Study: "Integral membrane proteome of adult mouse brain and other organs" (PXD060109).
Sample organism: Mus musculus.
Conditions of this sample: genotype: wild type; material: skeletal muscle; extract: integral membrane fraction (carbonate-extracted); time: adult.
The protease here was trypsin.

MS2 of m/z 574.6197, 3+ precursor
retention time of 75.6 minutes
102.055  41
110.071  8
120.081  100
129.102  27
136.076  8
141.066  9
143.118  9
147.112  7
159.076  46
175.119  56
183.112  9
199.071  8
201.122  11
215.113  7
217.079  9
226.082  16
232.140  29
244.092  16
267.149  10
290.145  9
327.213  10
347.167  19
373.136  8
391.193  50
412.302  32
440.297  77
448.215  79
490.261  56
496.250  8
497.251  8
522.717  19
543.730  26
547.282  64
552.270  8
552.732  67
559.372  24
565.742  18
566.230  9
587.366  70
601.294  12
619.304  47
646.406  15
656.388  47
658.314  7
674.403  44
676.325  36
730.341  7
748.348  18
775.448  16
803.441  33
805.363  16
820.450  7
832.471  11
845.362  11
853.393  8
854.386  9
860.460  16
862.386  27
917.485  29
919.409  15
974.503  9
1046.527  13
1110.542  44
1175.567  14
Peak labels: 175.119 y1; 347.167 y2; 448.215 y3; 547.282 y4; 676.325 y5; 805.363 y6; 919.409 y7; 327.213 b3; 440.297 b4; 587.366 b5; 674.403 b6; 803.441 b7; 917.485 b8; 1046.527 b9; 1175.567 b10; 658.314 y5-H2O; 656.388 b6-H2O; 412.302 a4; 559.372 a5; 646.406 a6; 775.448 a7; 183.112 int(VT-H2O); 201.122 int(VT); 226.082 int(EN-H2O); 244.092 int(EN); 373.136 int(ENE); 102.055 E immonium; 120.081 F immonium
Peptide candidates:
1. RIGIFSENEEVTD(+57.02)R	moderate, 65%